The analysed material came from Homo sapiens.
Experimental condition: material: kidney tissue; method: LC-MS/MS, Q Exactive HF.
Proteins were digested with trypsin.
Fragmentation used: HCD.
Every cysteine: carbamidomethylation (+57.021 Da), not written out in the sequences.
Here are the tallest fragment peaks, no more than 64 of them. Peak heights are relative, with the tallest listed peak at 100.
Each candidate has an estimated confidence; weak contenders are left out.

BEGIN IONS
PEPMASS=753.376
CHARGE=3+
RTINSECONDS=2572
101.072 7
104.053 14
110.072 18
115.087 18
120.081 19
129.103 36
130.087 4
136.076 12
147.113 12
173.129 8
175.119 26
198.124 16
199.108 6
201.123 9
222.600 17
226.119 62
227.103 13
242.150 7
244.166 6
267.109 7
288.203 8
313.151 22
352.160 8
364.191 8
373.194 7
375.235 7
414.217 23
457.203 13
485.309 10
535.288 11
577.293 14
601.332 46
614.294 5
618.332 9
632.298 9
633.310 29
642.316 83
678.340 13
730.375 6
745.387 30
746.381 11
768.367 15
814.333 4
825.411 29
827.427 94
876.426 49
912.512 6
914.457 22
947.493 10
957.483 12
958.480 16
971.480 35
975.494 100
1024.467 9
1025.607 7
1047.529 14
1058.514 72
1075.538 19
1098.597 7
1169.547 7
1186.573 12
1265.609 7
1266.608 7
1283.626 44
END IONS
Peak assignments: 101.072 is imm Q; 104.053 is imm M; 173.129 is SL-CO internal; 175.119 is y_1; 199.108 is PE-CO internal; 201.123 is SL internal; 226.119 is b_2-NH3; 227.103 is PE internal; 288.203 is y_2; 313.151 is b_3-NH3; 364.191 is b_7-H2O²⁺; 373.194 is b_7²⁺; 375.235 is y_3; 414.217 is y_7²⁺; 457.203 is PQSGS internal; 601.332 is y_5; 614.294 is b_6-H2O; 632.298 is b_6; 633.310 is y_12-H2O²⁺; 642.316 is y_12²⁺; 730.375 is y_6; 745.387 is b_7; 827.427 is y_7; 876.426 is b_8; 914.457 is y_8; 947.493 is a_9; 957.483 is b_9-H2O; 971.480 is y_9; 975.494 is b_9; 1058.514 is y_10; 1169.547 is y_11-NH3; 1186.573 is y_11; 1265.609 is y_12-H2O; 1266.608 is y_12-NH3; 1283.626 is y_12
Matches: {"KNSSQSLMVPQSGSPEPESIR": 0.99}
Modified residues: none
Molecular formula: C93H156N28O35S
Explained intensity: 71%
Backbone bonds with an ion: 14 of 20
Species: Homo sapiens
Neutral mass: 2257.106 Da